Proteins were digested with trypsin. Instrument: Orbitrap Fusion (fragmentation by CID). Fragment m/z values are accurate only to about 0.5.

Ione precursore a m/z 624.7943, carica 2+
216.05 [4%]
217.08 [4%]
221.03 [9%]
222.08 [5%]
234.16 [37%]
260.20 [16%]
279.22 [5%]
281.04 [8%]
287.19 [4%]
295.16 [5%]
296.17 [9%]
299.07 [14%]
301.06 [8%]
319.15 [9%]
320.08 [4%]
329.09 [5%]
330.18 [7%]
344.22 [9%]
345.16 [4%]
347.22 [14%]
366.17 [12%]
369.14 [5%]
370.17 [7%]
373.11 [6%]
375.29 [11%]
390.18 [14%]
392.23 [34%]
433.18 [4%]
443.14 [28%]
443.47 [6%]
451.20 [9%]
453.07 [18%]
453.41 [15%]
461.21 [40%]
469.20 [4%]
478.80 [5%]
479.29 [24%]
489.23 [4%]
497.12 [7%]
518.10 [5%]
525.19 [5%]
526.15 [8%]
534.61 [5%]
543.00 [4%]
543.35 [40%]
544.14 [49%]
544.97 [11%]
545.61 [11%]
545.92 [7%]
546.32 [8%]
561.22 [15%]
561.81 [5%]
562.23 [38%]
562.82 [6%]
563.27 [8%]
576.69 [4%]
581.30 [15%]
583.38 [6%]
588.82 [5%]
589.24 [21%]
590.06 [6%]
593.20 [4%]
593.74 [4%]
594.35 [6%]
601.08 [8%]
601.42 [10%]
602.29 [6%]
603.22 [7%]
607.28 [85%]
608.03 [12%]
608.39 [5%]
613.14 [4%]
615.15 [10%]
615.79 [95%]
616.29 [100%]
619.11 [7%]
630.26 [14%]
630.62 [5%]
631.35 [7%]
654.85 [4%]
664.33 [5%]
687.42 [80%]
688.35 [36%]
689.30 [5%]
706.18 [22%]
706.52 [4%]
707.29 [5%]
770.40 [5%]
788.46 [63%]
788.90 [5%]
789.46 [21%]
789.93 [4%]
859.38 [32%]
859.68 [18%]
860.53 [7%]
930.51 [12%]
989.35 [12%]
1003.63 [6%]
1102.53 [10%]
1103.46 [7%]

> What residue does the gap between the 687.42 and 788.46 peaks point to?
The gap amounts to 101.04; the matching residue is threonine (T) at residue mass 101.05.

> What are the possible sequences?
GTC[Carbamidomethyl]AATGSPADLK [0.99]

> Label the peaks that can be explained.
260.20: y2, 375.29: y3, 543.35: y5, 630.26: y6, 687.42: y7, 344.22: y7^2, 788.46: y8, 859.38: y9, 930.51: y10, 319.15: b3, 390.18: b4, 461.21: b5, 562.23: b6, 706.18: b8, 989.35: b11, 1102.53: b12, 770.40: y8-H2O, 301.06: b3-H2O, 443.14: b5-H2O, 433.18: a5, 615.79: prec-H2O^2, 688.35: y7 13C, 1103.46: b12 13C

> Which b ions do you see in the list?
b3, b4, b5, b6, b8, b11 and b12.

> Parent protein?
ABC transporter domain-containing protein (AB1Y20_000011, A0AB34K776), residues 713 to 725.

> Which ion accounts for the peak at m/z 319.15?
m/z 319.15 is due to b3, that is, the first 3 residues (GTC), charge 1+.

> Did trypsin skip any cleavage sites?
None were missed.